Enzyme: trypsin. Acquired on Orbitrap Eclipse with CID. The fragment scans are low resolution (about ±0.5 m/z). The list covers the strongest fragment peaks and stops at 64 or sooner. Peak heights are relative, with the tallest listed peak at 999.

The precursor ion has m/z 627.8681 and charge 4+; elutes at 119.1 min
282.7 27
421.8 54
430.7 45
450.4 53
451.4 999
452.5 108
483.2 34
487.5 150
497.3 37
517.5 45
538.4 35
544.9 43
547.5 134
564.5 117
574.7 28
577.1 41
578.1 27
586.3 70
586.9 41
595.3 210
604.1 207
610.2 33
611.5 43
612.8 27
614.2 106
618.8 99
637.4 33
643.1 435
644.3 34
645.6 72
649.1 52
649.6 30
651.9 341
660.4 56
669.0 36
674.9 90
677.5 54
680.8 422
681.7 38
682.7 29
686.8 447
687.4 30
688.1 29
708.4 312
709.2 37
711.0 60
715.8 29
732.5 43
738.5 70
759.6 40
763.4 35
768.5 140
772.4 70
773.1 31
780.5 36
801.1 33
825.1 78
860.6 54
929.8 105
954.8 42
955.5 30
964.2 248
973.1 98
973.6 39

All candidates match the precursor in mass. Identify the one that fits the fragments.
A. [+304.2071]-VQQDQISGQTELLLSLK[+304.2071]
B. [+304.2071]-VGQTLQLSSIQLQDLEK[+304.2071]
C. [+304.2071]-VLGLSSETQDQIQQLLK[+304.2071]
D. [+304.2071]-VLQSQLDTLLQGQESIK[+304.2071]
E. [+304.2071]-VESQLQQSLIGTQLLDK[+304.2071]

Result: D, [+304.2071]-VLQSQLDTLLQGQESIK[+304.2071]. The matched b and y ions number 6 for A, 3 for B, 10 for C, 17 for D and 1 for E.

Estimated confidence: 0.99
Labelled peaks:
451.4  y1
452.5  y1 13C
487.5  b6^2+
517.5  b2
547.5  y2-NH3 or y7^2+
564.5  y2
604.1  y8^2+
643.1  b9-H2O^2+
645.6  b3
708.4  b10^2+
732.5  b4
768.5  y11^2+
780.5  y4
825.1  y12^2+
860.6  b5
929.8  b14^2+
964.2  b15-H2O^2+
973.1  b15^2+
973.6  b6